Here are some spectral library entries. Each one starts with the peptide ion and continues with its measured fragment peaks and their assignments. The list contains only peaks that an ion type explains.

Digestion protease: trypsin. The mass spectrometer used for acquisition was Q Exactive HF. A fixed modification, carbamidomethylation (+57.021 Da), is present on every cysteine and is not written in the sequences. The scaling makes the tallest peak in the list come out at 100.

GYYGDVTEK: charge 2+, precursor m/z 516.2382
84.082 4 Imm-K-NH3
129.102 17 y1-H2O
136.076 100 Imm-Y
147.113 6 y1
193.097 74 a2
221.091 6 b2
377.203 14 y3
476.272 13 y4
648.320 24 y6
811.379 26 y7
Certainty: 99%